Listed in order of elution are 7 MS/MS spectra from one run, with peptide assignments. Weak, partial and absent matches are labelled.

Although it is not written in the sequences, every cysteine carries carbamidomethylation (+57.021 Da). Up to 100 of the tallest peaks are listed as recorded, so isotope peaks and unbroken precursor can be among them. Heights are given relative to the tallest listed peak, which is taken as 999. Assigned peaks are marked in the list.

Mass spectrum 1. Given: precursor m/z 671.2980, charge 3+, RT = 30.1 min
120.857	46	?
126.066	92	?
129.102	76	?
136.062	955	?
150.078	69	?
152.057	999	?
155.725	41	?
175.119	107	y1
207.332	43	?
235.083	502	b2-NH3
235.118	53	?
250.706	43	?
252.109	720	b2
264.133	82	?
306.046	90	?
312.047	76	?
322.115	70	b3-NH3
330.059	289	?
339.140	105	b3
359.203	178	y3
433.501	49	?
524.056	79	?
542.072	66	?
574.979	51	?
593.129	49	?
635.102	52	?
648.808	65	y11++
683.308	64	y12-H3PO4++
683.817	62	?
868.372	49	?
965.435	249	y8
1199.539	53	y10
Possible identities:
* NHSPLS(ph)PPHPNHEEPSR (very likely, 95%)
PTMs: phosphorylation on S6 | Theoretical neutral mass: 2010.8698 Da | Precursor mass error: +1.2 ppm | Bond coverage: 7 of 16 | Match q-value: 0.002 | Order not fixed by the main ion series: N1-H2, P4-S6, P8-H9, P10-E14, P15-S16

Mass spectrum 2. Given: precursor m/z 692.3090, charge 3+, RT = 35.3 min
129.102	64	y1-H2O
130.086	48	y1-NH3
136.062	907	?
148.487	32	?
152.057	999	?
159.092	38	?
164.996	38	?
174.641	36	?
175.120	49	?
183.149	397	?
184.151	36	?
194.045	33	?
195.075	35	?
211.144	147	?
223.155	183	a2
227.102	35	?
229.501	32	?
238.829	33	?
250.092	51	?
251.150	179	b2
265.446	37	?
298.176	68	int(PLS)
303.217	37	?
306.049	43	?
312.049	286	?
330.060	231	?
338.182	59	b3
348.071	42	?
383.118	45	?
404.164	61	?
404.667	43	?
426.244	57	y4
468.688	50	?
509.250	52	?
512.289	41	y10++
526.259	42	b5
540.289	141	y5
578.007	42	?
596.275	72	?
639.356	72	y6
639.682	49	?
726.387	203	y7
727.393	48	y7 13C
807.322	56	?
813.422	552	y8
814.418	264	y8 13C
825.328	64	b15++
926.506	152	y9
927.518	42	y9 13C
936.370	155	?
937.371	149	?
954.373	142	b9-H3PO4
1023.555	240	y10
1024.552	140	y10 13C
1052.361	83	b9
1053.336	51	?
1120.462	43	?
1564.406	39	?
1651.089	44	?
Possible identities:
* HLSSTS(ph)DDEPLSSVNHAAK (likely, 80%)
* HLSS(ph)TSDDEPLSSVNHAAK (long shot, 10%)
Localization is not certain.

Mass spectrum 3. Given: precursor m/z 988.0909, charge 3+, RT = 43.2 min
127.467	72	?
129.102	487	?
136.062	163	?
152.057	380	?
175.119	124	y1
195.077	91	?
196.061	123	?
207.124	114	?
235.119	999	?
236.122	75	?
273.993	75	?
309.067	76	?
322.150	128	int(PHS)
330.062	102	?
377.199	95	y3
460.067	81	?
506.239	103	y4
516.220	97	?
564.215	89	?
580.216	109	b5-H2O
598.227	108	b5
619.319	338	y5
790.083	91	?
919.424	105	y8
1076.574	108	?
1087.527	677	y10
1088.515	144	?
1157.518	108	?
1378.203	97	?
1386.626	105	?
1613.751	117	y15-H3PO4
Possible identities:
* EM(ox)PHSPSGPESVVKDDS(ph)PAANDLEMAR (likely, 70%)
* EM(ox)PHSPSGPES(ph)VVKDDSPAANDLEMAR (long shot, 5%)
* EM(ox)PHSPS(ph)GPESVVKDDSPAANDLEMAR (long shot, 5%)
* something else (long shot, 20%)
Localization is not certain.

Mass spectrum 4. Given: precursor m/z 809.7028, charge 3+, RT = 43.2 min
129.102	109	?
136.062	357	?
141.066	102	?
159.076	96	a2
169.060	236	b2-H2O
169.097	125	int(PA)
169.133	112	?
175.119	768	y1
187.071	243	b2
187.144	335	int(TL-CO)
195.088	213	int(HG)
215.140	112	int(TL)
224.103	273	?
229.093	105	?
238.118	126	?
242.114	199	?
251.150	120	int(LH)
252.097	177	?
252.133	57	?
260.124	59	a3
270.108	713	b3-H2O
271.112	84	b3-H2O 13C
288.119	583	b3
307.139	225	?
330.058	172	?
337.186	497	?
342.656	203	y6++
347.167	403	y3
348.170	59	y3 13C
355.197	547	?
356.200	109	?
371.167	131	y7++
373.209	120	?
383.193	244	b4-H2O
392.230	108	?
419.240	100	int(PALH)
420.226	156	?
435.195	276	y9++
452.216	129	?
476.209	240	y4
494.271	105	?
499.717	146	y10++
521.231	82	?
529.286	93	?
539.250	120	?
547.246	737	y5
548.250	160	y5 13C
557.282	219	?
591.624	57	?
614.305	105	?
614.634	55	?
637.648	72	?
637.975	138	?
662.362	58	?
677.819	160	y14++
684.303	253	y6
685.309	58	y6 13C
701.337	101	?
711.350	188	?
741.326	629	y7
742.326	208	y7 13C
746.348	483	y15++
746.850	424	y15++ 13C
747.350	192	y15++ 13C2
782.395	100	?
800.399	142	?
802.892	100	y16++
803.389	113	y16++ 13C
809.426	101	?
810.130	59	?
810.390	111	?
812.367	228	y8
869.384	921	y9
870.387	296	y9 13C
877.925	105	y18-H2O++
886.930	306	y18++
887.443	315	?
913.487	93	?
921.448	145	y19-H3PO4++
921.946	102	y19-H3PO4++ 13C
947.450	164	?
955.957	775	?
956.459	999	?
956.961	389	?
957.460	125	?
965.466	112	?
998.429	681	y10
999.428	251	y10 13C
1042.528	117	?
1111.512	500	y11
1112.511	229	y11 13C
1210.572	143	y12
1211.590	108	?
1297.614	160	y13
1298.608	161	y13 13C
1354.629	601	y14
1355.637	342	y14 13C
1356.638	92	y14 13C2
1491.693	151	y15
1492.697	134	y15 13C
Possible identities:
* EGTLSS(ph)PALHGSVLEGAGHAEGDR (near certain, 98%)
PTMs: phosphorylation on S6 | Theoretical neutral mass: 2426.0863 Da | Precursor mass error: +0.1 ppm | Bond coverage: 18 of 23 | Order not fixed by the main ion series: E1-G2, L4-S6, P7-A8, G22-D23

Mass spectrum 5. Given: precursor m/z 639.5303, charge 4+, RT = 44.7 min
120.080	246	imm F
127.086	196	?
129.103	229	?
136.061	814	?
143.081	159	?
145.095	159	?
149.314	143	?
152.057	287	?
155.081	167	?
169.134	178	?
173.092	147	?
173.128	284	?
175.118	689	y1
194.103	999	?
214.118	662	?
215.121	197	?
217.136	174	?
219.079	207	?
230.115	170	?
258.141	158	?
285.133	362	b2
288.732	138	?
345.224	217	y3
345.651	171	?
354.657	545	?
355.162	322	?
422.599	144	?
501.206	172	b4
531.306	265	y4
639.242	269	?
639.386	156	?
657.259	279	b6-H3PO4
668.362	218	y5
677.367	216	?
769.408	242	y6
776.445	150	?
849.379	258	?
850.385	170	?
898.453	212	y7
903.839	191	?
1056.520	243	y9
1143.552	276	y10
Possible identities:
* FHDTSS(ph)PLM(ox)ATQSSAETHWAVR (likely, 70%)
* FHDTS(ph)SPLM(ox)ATQSSAETHWAVR (long shot, 20%)
Localization is not certain.

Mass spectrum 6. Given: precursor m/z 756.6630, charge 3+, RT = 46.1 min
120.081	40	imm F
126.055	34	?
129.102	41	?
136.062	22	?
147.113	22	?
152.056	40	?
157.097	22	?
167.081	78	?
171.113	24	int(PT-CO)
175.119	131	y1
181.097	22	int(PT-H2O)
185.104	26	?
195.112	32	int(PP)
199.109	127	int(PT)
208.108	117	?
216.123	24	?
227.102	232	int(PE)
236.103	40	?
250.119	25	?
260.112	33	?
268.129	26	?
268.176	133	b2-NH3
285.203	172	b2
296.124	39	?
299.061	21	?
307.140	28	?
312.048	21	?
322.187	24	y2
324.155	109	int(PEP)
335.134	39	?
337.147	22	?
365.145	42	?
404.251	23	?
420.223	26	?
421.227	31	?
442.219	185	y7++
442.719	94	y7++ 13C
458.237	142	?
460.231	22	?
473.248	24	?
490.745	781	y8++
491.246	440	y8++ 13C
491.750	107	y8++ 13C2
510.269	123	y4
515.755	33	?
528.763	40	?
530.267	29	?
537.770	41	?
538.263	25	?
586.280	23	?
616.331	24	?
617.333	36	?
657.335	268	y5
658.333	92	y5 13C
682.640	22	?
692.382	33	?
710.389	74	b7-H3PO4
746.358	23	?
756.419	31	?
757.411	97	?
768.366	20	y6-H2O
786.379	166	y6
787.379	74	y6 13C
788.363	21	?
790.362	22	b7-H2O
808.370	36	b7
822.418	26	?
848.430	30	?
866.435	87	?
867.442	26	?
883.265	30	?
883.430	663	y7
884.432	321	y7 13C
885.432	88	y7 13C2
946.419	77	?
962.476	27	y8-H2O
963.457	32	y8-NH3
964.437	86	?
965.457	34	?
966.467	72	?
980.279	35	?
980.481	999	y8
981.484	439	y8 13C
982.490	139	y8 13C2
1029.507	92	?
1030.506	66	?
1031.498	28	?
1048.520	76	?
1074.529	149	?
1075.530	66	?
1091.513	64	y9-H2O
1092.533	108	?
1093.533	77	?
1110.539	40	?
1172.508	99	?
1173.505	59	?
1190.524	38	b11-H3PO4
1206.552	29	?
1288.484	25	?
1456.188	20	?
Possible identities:
* KRPTS(ph)ASSS(ph)PEPPEFSTFR (long shot, 35%)
* KRPT(ph)SASSS(ph)PEPPEFSTFR (long shot, 20%)
* KRPTS(ph)ASS(ph)SPEPPEFSTFR (long shot, 15%)
* KRPTSAS(ph)SS(ph)PEPPEFSTFR (long shot, 10%)
* something else (long shot, 20%)
Localization is not certain.

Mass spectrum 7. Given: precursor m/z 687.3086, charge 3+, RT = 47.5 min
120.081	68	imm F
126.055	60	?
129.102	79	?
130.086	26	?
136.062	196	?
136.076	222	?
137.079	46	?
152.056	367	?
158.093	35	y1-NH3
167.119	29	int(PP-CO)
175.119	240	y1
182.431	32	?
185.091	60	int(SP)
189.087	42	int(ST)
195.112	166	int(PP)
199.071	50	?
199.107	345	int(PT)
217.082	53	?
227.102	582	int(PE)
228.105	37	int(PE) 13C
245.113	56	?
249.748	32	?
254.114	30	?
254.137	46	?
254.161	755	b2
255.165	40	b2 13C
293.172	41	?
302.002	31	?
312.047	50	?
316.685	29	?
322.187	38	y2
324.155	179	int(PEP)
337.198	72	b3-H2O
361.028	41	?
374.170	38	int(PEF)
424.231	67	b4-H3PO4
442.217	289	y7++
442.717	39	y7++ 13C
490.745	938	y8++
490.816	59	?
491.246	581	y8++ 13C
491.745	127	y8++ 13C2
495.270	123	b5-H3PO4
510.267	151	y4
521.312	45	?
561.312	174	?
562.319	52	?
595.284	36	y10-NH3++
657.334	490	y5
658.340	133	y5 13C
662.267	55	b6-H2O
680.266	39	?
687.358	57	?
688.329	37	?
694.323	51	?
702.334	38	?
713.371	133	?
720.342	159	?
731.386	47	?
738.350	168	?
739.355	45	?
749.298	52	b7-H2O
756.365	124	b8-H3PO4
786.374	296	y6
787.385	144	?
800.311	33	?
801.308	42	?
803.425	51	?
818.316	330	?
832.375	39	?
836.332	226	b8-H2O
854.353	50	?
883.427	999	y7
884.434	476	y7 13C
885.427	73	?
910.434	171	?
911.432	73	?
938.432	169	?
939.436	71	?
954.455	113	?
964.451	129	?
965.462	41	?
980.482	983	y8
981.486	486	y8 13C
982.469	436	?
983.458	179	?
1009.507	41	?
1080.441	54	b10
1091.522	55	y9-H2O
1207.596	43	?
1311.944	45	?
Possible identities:
* RPTS(ph)ASSSPEPPEFSTFR (toss-up, 60%)
* RPT(ph)SASSSPEPPEFSTFR (toss-up, 40%)
Localization is not certain.

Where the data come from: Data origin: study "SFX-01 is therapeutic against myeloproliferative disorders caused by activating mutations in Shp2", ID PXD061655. The material is from Mus musculus. Recorded for this sample: material: CD11b+ myeloid bone marrow cells; genotype: Ptpn11 D61G heterozygous; time: 2 h; medium: serum-free medium; extract: TiO2-enriched phosphopeptides. The digestion used trypsin. Instrument: Q Exactive.